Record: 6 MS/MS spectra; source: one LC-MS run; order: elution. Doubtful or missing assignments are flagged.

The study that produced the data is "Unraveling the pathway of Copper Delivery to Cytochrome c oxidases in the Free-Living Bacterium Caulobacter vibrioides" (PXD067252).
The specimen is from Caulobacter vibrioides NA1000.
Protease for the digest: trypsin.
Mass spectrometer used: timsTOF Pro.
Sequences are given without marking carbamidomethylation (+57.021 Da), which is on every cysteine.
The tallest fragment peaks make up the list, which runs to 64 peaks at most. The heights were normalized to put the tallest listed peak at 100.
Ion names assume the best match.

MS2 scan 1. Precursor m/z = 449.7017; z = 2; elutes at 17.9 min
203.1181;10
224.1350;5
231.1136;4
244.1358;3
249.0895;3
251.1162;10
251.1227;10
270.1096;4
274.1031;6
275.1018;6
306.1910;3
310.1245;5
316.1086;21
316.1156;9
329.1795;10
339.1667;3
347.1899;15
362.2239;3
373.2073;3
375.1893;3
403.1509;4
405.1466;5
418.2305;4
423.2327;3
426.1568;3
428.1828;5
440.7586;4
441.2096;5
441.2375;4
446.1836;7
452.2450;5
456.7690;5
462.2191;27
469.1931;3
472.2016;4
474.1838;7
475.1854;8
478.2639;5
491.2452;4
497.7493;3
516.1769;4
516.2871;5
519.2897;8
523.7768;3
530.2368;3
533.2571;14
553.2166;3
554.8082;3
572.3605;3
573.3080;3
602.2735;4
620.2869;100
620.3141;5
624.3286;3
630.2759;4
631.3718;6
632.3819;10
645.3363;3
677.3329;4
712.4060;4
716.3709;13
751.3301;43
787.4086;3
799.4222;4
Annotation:
751.3301 y6
462.2191 b4
Best candidate: FAGWM[+15.9949]DR
Certainty: tentative
Neutral mass: 897.389 Da

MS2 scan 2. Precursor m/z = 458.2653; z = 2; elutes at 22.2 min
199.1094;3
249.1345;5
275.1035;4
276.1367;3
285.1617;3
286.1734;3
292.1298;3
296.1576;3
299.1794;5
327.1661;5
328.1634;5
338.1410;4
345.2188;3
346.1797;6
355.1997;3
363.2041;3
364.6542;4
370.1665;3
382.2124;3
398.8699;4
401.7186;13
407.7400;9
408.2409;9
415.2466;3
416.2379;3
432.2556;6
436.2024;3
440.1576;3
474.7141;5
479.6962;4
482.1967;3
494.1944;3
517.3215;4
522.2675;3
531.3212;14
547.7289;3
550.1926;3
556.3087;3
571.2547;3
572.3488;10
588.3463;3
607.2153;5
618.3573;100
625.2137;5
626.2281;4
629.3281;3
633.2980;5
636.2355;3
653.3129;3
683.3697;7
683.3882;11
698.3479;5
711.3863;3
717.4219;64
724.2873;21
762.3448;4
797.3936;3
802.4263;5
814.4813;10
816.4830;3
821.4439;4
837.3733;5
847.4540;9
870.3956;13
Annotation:
345.2188 y3
432.2556 y4
531.3212 y5
618.3573 y6
717.4219 y7
814.4813 y8
407.7400 y8++
199.1094 b2
286.1734 int VSV
Best candidate: TPVSVSAVR
Certainty: firm
PTMs: none; Monoisotopic mass: 914.5185 Da; Mass error: -2.7 ppm; Explained intensity: 44%; Protein match: Peptidoglycan binding domain/FecR protein (CCNA_03435, A0A0H3CEX3); Species: Caulobacter vibrioides; Neutral mass: 914.516 Da; Residues whose order the peaks leave open: A7-R9

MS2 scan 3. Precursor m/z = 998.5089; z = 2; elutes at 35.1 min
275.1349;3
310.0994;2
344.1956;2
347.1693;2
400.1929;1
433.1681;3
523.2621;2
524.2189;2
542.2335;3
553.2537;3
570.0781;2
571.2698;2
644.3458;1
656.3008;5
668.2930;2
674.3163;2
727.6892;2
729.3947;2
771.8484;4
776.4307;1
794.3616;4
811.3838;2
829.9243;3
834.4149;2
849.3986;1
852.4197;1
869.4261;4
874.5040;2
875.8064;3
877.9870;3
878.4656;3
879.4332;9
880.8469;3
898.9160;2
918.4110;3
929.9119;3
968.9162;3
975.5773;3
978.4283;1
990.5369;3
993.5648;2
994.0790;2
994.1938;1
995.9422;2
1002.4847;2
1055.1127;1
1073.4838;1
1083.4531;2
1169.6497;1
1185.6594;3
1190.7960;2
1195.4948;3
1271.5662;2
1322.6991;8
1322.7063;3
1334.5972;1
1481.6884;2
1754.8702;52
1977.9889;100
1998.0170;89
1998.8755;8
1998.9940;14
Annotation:
874.5040 y8
1185.6594 y11
1322.7063 y12
1754.8702 y16
674.3163 b6
811.3838 b7
644.3458 y6-H2O
869.4261 y16-NH3++
656.3008 b6-H2O
794.3616 b7-NH3
553.2537 b10-NH3++
852.4197 b16-NH3++
Best candidate: QIPGYDHPDVVLTGVETR
Certainty: tentative
Neutral mass: 1995.003 Da

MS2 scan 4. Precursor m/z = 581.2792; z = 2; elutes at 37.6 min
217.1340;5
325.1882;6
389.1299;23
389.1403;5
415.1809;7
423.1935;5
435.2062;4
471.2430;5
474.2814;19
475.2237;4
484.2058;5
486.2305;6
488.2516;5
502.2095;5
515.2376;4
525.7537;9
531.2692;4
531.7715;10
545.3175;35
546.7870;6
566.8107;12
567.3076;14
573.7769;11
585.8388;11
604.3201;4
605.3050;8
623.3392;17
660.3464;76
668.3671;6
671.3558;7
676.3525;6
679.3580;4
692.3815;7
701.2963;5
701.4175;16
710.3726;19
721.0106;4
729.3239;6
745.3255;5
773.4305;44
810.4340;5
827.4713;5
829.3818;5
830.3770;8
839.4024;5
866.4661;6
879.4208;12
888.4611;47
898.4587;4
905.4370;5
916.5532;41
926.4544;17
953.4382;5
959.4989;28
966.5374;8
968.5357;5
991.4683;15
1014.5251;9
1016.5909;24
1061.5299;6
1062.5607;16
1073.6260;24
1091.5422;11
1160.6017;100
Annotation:
474.2814 y3
545.3175 y4
660.3464 y5
773.4305 y6
888.4611 y7
959.4989 y8
389.1299 b4
502.2095 b5
471.2430 y8-H2O++
484.2058 b5-H2O
415.1809 int DADL
Best candidate: SDADLDAWIR
Certainty: firm
PTMs: none; Monoisotopic mass: 1160.5462 Da; Mass error: -2.0 ppm; Explained intensity: 34%; Protein match: Choline dehydrogenase (CCNA_02725, A0A0H3CBD0); Species: Caulobacter vibrioides; Neutral mass: 1160.544 Da; Residues whose order the peaks leave open: S1-D2, W8-R10

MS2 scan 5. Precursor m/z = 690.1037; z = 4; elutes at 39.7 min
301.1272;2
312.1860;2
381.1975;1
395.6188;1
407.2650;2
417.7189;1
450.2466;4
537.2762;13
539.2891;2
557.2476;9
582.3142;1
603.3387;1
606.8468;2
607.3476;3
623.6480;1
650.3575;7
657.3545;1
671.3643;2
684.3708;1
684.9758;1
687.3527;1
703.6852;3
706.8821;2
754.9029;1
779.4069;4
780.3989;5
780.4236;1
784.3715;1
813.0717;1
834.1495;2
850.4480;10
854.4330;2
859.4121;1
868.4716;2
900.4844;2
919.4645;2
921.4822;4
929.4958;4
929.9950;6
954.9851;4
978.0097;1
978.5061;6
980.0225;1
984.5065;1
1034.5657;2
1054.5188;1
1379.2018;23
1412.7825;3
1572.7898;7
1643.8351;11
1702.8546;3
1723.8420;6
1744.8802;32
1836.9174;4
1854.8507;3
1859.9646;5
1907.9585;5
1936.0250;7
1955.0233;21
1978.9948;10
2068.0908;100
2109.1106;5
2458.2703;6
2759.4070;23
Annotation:
450.2466 y3
537.2762 y4
650.3575 y5
779.4069 y6
850.4480 y7
921.4822 y8
1034.5657 y9
980.0225 y17++
301.1272 b2
557.2476 b5
1723.8420 b15
1836.9174 b16
1907.9585 b17
1978.9948 b18
1054.5188 b19++
381.1975 y6-H2O++
1379.2018 p++
Best candidate: HYAGQIEELKDRDPALAAELSQFR
Certainty: good
PTMs: none; Monoisotopic mass: 2756.3882 Da; Mass error: -0.9 ppm; Explained intensity: 26%; Protein match: 3-demethoxyubiquinol 3-hydroxylase (coq7, A0A0H3C8N7); Species: Caulobacter vibrioides; Neutral mass: 2756.386 Da; Residues whose order the peaks leave open: H1-Y2, A3-Q5, I6-E7, E8-A15, Q22-R24

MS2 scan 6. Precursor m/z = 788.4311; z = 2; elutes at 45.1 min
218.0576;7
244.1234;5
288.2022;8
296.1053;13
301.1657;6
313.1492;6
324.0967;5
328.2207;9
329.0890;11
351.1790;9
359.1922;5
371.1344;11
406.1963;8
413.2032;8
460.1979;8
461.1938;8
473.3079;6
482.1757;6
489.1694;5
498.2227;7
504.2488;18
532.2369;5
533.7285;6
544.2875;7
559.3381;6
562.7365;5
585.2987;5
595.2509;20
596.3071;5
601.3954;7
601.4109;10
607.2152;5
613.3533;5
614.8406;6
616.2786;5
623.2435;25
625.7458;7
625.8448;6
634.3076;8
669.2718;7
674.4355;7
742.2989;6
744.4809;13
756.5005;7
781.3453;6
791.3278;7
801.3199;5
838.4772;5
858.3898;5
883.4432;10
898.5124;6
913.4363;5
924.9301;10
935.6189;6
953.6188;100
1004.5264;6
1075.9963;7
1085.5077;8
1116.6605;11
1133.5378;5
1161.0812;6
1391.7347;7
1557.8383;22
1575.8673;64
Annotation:
288.2022 y2
601.4109 y5
953.6188 y9
1116.6605 y10
623.2435 b5
935.6189 y9-H2O
595.2509 a5
Best candidate: LEGCYPLAASLLLR
Certainty: good
PTMs: only the fixed ones; Monoisotopic mass: 1574.8490 Da; Mass error: -0.9 ppm; Explained intensity: 28%; Protein match: Ferritin-like domain protein (CCNA_01806, A0A0H3CAC8); Species: Caulobacter vibrioides; Neutral mass: 1574.848 Da; Residues whose order the peaks leave open: L1-C4, P6-A9, S10-L12, L13-R14